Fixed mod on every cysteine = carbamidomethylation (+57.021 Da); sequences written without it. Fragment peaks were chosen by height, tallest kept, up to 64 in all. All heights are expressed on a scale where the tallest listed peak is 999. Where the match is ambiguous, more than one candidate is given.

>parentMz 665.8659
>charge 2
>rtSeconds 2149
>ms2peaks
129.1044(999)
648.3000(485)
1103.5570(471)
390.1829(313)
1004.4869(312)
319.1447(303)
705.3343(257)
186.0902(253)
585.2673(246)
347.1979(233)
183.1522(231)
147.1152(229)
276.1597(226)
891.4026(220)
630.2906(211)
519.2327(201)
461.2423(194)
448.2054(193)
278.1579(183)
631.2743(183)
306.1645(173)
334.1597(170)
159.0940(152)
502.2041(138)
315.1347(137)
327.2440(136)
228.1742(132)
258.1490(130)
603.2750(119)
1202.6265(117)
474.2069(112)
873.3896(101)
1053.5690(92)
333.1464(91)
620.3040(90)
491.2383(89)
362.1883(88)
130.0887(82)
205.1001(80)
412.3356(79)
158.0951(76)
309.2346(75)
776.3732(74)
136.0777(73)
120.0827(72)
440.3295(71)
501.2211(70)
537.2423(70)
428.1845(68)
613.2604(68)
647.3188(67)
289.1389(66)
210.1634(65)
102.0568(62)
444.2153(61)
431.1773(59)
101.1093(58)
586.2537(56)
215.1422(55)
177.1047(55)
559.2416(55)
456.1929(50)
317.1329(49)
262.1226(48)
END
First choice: KVVIS(+27.99)APASGDMK
Probability: 90%
Formula: C57H99N15O19S
Theoretical neutral mass: 1329.6962 Da
Error: +15.8 ppm
Share of listed intensity explained: 42%
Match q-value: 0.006
Precursor neutral mass: 1329.717 Da
Stretches of unproven order: P7-A8, S9-D11
Fragment annotation: y1-H2O (129.1044); y11 (1103.5570); y10 (1004.4869); y7 (705.3343); y1 (147.1152); y9 (891.4026); y5-H2O (519.2327); y2 (278.1579); b3 (327.2440); b2 (228.1742); y12 (1202.6265); y9-H2O (873.3896); b11 (1053.5690); y1-NH3 (130.0887); a4 (412.3356); b3-H2O (309.2346); y8 (776.3732); b4 (440.3295); y5 (537.2423); int(PASGD) (428.1845); b2-H2O (210.1634); a1 (101.1093)

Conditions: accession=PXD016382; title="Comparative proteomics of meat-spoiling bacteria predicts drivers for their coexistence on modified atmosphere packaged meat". Experimental condition: material: bacterial cells; medium: meat simulation medium; time: exponential growth phase. Digest: trypsin. Note that the data were acquired on Q Exactive HF-X with HCD fragmentation.